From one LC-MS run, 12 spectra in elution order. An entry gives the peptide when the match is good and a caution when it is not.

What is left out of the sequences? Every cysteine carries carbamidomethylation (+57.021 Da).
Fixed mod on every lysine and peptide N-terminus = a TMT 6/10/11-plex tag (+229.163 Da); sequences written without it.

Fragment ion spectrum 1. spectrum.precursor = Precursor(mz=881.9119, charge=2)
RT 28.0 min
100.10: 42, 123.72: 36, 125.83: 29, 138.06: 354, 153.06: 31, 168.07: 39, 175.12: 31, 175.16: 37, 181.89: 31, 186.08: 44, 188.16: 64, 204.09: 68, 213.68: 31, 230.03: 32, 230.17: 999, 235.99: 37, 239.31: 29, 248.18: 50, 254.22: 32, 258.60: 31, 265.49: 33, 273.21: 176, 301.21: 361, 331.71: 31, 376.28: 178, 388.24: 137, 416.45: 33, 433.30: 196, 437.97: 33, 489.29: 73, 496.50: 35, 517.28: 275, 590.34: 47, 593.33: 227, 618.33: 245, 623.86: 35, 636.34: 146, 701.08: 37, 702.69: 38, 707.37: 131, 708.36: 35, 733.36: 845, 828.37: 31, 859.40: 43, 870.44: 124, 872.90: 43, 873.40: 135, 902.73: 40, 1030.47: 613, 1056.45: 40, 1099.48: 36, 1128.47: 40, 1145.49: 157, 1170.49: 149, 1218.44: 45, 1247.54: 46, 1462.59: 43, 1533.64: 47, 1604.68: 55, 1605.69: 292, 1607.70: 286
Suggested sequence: ASETN[Deamidated]CYNCGK
Confidence: near certain
Precursor error: +1.4 ppm
Fragment annotation:
230.17 tag ion
273.21 a1
301.21 b1
376.28 y1
388.24 b2
433.30 y2
489.29 a3
517.28 b3
590.34 a4
593.33 y3
618.33 b4
707.37 y4
733.36 b5
870.44 y5
872.90 parent-H2O^2
873.40 parent-NH3^2
1030.47 y6
1056.45 b7
1128.47 y7-NH3
1145.49 y7
1170.49 b8

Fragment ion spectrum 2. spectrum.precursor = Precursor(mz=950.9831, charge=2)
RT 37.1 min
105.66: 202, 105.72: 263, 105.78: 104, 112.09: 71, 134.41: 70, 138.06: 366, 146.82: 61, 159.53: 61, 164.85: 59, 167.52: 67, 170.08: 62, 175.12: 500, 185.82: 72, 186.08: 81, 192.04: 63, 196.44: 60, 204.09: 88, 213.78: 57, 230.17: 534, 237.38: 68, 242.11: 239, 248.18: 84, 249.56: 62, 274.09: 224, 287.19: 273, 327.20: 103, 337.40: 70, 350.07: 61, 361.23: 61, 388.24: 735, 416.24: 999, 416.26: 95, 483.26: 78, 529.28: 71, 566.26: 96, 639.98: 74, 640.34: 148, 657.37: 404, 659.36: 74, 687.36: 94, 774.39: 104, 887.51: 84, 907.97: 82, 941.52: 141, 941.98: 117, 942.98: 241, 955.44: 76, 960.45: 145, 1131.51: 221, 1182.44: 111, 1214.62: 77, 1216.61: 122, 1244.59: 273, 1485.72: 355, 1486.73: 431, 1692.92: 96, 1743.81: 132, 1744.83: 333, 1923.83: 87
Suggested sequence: GEP[Oxidation]GTSGENGIP[Oxidation]GALGAR
Confidence: likely
Fragment annotation:
112.09 imm. R-NH3
175.12 y1
230.17 tag ion
242.11 int(P[Oxidation]GA)
287.19 b1
388.24 a2
416.24 b2
416.26 y4
483.26 int(P[Oxidation]GALGA)
529.28 b3
640.34 y7-NH3
657.37 y7
659.36 a5
687.36 b5
774.39 b6
941.52 y10
941.98 parent-H2O^2
960.45 b8
1131.51 b10
1214.62 y13
1244.59 b11
1485.72 b14
1486.73 b14 isotope

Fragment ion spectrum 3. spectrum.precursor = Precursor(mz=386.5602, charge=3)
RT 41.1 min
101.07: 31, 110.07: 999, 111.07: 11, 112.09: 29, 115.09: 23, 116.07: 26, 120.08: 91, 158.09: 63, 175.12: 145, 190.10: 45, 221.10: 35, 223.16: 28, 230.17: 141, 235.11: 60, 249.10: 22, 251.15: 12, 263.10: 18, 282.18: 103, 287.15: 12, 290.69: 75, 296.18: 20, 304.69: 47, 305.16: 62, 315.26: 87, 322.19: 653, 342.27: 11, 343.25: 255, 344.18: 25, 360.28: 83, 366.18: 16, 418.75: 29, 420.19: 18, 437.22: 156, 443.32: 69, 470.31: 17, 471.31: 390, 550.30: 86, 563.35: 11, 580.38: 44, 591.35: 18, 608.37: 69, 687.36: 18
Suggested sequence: LQHIDFR
Confidence: near certain
Precursor error: +2.7 ppm
Cleavage: one end was not made by the enzyme
Fragment annotation:
101.07 imm. Q
110.07 imm. H
112.09 imm. R-NH3
120.08 imm. F
158.09 y1-NH3
175.12 y1
223.16 int(HI-CO)
230.17 tag ion
235.11 int(DF-CO)
251.15 int(HI)
263.10 int(DF)
296.18 b3-NH3^2
304.69 b3^2
305.16 y2-NH3
315.26 a1
322.19 y2
343.25 b1
344.18 y5^2
366.18 int(HID)
418.75 b5^2
420.19 y3-NH3
437.22 y3
443.32 a2
471.31 b2
550.30 y4
580.38 a3
591.35 b3-NH3
608.37 b3
687.36 y5

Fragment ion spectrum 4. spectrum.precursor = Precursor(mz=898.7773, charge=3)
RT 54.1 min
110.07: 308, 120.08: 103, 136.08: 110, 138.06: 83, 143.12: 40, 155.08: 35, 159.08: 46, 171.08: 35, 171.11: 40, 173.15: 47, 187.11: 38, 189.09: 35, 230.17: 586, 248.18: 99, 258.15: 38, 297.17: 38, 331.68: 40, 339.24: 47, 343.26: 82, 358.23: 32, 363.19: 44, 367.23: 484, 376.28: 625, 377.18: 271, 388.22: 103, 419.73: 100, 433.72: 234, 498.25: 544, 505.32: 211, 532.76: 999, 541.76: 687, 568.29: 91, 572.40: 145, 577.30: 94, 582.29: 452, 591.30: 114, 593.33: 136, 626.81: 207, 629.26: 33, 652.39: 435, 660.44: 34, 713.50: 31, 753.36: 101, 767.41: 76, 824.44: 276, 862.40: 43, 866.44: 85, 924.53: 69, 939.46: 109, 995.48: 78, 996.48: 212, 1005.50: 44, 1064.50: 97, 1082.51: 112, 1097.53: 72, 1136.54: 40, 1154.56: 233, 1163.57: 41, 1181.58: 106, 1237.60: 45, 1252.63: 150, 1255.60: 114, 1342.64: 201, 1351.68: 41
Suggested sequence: HPECLESVAVSTGTGDGDFEK selected as M+1
Confidence: near certain
Fragment annotation:
110.07 imm. H
120.08 imm. F
143.12 int(VA-CO)
159.08 int(TG)
171.08 int(ST-H2O)
171.11 int(VA)
187.11 int(SV)
189.09 int(ST)
230.17 tag ion
258.15 int(SVA)
297.17 b3^2
339.24 a1
367.23 b1
376.28 y1
377.18 b4^2
433.72 b5^2
498.25 b6^2
505.32 y2
532.76 b7-H2O^2
541.76 b7^2
582.29 b8-H2O^2
591.30 b8^2
593.33 b3
626.81 b9^2
629.26 int(PECLE)
652.39 y3
753.36 b4
767.41 y4
824.44 y5
866.44 b5
939.46 y6
995.48 b6
996.48 y7
1064.50 b7-H2O
1082.51 b7
1097.53 y8
1136.54 y9-H2O
1154.56 y9
1163.57 b8-H2O
1181.58 b8
1237.60 y10-H2O
1252.63 b9
1255.60 y10
1342.64 y11
1351.68 b10

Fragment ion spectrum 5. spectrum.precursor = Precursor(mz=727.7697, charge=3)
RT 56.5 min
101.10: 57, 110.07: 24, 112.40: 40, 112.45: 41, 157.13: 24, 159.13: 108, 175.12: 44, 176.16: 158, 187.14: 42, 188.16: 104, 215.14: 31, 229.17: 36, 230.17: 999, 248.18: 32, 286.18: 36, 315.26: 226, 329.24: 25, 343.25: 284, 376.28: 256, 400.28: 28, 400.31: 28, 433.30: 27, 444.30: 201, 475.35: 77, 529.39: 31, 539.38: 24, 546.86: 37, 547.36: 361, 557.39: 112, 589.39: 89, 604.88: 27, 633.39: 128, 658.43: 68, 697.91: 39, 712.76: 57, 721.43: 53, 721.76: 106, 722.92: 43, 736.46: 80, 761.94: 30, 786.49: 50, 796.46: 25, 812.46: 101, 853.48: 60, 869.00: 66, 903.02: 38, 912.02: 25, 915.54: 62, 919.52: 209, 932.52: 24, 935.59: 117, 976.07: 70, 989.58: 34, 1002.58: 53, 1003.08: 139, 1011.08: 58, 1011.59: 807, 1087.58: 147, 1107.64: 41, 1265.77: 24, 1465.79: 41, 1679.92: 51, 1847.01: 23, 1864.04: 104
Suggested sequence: ITITQEGDKFNVK selected as M+1
Confidence: near certain
Fragment annotation:
187.14 int(TI-CO)
215.14 int(TI)
230.17 tag ion
315.26 a1
343.25 b1
376.28 y1
444.30 b2
475.35 y2
529.39 a3
539.38 b3-H2O
547.36 y5^2
557.39 b3
589.39 y3
604.88 y6^2
633.39 y7^2
658.43 b4
697.91 y8^2
721.43 parent-H2O^3
721.76 parent-NH3^3
722.92 b9^2
736.46 y4
761.94 y9^2
786.49 b5
796.46 b10^2
812.46 y10^2
853.48 b11^2
869.00 y11^2
903.02 b12^2
915.54 b6
919.52 y12^2
1087.58 b8
1265.77 y7

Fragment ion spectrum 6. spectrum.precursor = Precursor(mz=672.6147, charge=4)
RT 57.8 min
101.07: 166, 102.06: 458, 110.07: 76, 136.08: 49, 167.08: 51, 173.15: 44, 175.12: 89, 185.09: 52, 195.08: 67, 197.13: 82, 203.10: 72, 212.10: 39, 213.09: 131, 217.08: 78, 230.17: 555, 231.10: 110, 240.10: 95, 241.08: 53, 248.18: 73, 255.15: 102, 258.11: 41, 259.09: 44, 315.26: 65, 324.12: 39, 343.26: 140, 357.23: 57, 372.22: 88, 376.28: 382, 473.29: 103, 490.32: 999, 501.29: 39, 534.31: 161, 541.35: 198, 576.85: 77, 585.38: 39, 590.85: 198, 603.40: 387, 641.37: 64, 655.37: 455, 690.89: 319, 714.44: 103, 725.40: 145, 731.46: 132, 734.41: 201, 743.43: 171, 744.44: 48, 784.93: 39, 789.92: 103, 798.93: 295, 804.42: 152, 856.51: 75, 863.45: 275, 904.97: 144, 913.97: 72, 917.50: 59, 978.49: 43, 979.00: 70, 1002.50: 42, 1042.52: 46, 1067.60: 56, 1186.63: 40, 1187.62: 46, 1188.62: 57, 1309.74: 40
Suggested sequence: IREDLPNLEASEETEQINK selected as M+1
Confidence: near certain
Fragment annotation:
101.07 imm. Q
102.06 imm. E
203.10 int(ET-CO)
212.10 int(PN)
213.09 int(ET-H2O)
217.08 int(SE)
230.17 tag ion
231.10 int(ET)
240.10 int(EQ-H2O)
241.08 int(EE-H2O)
258.11 int(EQ)
259.09 int(EE)
315.26 a1
343.26 b1
372.22 b4^2
376.28 y1
473.29 y2-NH3
490.32 y2
534.31 b7^2
590.85 b8^2
603.40 y3
655.37 b9^2
690.89 b10^2
714.44 y4-NH3
731.46 y4
734.41 b11^2
743.43 b4
789.92 b12-H2O^2
798.93 b12^2
856.51 b5
863.45 b13^2
904.97 b14-H2O^2
913.97 b14^2
978.49 b15^2
979.00 b15^2 isotope
1042.52 b16^2
1067.60 b7
1309.74 b9

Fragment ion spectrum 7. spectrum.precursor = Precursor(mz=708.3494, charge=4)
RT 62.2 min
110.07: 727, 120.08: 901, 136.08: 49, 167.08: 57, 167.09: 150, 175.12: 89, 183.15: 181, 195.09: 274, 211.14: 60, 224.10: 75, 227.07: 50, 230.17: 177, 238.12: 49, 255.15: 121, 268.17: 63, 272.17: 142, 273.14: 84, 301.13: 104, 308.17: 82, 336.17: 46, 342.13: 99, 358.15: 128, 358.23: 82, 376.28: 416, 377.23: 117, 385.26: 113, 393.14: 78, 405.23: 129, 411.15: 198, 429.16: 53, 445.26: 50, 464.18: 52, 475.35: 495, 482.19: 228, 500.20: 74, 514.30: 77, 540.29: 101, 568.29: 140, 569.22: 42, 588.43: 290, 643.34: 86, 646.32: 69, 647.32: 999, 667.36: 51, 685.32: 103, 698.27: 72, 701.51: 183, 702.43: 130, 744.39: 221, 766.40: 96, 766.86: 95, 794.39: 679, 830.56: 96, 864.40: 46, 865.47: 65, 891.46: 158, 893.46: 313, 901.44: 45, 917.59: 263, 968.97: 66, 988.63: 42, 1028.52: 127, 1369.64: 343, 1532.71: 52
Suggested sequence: QSSDFVPLGHYPEDHFTEEIPR selected as M+1
Confidence: near certain
Fragment annotation:
110.07 imm. H
120.08 imm. F
136.08 imm. Y
167.09 int(GH-CO)
175.12 y1
183.15 int(PL-CO)
195.09 int(GH)
211.14 int(PL)
230.17 tag ion
255.15 y2-NH3
268.17 int(PLG)
272.17 y2
273.14 int(HY-CO)
301.13 int(HY)
308.17 int(LGH)
342.13 int(PED)
358.15 int(GHY)
358.23 b1
385.26 y3
405.23 int(PLGH)
445.26 b2
514.30 y4
568.29 int(PLGHY)
643.34 y5
646.32 y16^3
647.32 b4
685.32 y11^2
744.39 y6
766.40 a5
766.86 y12^2
794.39 b5
865.47 a6
891.46 y7
893.46 b6
901.44 b14^2
968.97 y16^2
1028.52 y8
1369.64 y11
1532.71 y12

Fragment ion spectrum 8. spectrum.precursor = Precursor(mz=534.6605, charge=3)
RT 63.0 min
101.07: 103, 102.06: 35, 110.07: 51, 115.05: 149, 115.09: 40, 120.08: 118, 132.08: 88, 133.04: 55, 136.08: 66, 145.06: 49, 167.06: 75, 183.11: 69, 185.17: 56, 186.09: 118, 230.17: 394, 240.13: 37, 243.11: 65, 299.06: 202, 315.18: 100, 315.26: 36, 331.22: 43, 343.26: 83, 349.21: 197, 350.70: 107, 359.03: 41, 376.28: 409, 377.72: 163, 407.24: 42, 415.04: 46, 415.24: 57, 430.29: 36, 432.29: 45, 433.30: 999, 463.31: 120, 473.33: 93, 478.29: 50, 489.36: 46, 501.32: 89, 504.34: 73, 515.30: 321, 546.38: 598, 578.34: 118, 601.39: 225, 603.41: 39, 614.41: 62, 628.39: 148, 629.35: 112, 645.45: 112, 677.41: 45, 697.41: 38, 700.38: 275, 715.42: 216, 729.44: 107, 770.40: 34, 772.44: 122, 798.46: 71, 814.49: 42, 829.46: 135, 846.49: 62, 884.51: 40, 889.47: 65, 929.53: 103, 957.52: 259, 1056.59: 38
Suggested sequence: LGDLSGGQVLGK
Confidence: near certain
Precursor error: +2.7 ppm
Cleavage: one end was not made by the enzyme
Fragment annotation:
101.07 imm. Q
115.05 int(GG)
145.06 int(SG)
186.09 int(GQ)
230.17 tag ion
243.11 int(GGQ)
315.26 a1
343.26 b1
376.28 y1
433.30 y2
515.30 b3
546.38 y3
628.39 b4
645.45 y4
697.41 b5-H2O
715.42 b5
772.44 b6
829.46 b7
929.53 a8
957.52 b8
1056.59 b9

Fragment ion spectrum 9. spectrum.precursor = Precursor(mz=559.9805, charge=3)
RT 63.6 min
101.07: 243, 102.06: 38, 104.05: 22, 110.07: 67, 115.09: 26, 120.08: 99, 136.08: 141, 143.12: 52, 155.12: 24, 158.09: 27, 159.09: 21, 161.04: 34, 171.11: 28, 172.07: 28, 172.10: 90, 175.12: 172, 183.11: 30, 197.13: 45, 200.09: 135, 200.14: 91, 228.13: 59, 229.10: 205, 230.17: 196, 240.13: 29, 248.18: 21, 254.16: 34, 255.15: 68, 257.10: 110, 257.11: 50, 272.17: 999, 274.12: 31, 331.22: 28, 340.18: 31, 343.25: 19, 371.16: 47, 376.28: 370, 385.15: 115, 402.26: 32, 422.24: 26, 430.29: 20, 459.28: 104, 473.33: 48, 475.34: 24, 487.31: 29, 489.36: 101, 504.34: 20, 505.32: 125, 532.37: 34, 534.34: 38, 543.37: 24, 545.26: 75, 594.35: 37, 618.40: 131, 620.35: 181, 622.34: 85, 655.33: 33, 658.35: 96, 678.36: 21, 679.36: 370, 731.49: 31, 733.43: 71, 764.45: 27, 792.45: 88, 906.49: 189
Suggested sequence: TAGYGINILGTDPR selected as M+1
Confidence: near certain
Fragment annotation:
136.08 imm. Y
143.12 int(GI-CO)
158.09 y1-NH3
171.11 int(GI)
175.12 y1
200.14 int(IN-CO)
228.13 int(IN)
230.17 tag ion
254.16 y2-H2O
255.15 y2-NH3
272.17 y2
331.22 b1
371.16 int(GTDP)
402.26 b2
459.28 b3
545.26 y5
594.35 a4
622.34 b4
658.35 y6
679.36 b5
764.45 a6
792.45 b6
906.49 b7

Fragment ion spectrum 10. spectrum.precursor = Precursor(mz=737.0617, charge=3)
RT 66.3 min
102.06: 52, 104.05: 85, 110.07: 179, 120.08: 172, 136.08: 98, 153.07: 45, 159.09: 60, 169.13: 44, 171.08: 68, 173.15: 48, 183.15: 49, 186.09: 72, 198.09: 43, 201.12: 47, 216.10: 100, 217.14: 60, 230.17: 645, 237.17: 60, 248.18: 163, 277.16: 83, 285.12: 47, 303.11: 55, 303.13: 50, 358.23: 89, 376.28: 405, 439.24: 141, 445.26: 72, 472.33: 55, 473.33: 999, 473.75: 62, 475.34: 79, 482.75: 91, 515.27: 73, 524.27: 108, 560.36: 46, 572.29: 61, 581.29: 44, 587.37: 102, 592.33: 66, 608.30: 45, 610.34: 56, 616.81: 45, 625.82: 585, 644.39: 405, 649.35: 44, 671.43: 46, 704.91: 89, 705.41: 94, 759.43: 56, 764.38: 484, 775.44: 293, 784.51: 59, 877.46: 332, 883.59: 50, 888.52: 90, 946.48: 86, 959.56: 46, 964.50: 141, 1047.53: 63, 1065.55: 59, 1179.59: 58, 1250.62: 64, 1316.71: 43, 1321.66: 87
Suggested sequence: QSFGDLSTNAAIMGNPK
Confidence: near certain
Precursor error: +0.8 ppm
Cleavage: one end was not made by the enzyme
Fragment annotation:
104.05 imm. M
120.08 imm. F
186.09 int(NA)
198.09 int(TN-H2O)
201.12 int(LS)
216.10 int(TN)
230.17 tag ion
237.17 y2^2
285.12 int(STN-H2O)
303.11 int(MGN)
303.13 int(STN)
358.23 b1
376.28 y1
445.26 b2
473.33 y2
587.37 y3
592.33 b3
644.39 y4
649.35 b4
764.38 b5
775.44 y5
877.46 b6
888.52 y6
946.48 b7-H2O
959.56 y7
964.50 b7
1047.53 b8-H2O
1065.55 b8
1179.59 b9
1250.62 b10
1321.66 b11

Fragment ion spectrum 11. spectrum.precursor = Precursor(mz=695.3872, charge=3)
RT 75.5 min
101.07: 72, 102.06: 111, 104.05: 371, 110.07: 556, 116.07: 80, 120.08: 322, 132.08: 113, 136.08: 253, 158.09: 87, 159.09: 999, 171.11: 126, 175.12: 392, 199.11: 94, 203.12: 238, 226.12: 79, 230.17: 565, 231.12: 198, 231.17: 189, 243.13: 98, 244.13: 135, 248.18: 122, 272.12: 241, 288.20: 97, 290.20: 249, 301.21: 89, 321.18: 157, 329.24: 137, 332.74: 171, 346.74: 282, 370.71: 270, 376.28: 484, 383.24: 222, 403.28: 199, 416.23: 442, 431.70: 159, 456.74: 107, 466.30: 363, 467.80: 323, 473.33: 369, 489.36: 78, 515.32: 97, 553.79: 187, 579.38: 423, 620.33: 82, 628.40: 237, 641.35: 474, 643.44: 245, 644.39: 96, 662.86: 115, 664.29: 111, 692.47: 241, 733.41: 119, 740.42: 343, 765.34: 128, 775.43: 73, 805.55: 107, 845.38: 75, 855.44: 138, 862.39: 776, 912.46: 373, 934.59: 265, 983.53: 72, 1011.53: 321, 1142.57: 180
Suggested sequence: VHLILEWVPTASESDR selected as M+3
Confidence: near certain
Fragment annotation:
102.06 imm. E
110.07 imm. H
158.09 y1-NH3
159.09 imm. W
175.12 y1
230.17 tag ion
290.20 b3^2
329.24 b1
346.74 b4^2
403.28 b5^2
431.70 y8^2
466.30 b2
467.80 b6^2
579.38 b3
664.29 y6
692.47 b4
765.34 y7
805.55 b5
862.39 y8
934.59 b6

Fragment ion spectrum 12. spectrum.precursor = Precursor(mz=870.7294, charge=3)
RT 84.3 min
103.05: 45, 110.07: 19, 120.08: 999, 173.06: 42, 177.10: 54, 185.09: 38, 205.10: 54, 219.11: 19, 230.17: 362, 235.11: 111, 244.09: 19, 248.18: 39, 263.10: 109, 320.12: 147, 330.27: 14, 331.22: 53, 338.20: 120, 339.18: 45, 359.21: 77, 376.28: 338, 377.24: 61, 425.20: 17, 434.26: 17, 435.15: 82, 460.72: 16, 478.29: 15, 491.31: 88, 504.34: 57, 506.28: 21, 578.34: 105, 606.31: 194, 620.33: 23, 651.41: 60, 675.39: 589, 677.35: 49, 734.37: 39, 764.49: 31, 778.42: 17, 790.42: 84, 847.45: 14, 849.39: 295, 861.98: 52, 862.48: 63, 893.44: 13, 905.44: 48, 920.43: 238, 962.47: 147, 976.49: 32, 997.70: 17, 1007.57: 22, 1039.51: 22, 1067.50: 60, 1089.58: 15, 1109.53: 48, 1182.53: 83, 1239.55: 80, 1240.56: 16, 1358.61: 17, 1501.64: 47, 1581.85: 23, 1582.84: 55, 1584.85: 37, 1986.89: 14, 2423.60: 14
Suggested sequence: FGGDAGDAFDGFDFGDDPSDK
Confidence: near certain
Precursor error: +2.4 ppm
Cleavage: one end was not made by the enzyme
Fragment annotation:
120.08 imm. F
173.06 int(GD)
177.10 int(GF-CO)
185.09 int(PS)
205.10 int(GF)
219.11 int(AF)
230.17 tag ion
235.11 int(FD-CO)
244.09 int(GDA)
263.10 int(FD)
320.12 int(FDG)
338.20 y4^2
376.28 y1
377.24 b1
434.26 b2
435.15 int(DGFD)
491.31 y2
578.34 y3
606.31 b4
675.39 y4
677.35 b5
734.37 b6
790.42 y5
849.39 b7
905.44 y6
920.43 b8
962.47 y7
1039.51 a9
1067.50 b9
1109.53 y8
1182.53 b10
1239.55 b11
1501.64 b13

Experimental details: The analysed material came from Oreochromis niloticus niloticus. Experimental condition: fraction: 5. The proteins were cleaved with trypsin. The mass spectrometer used was Q Exactive, with HCD as the fragmentation method.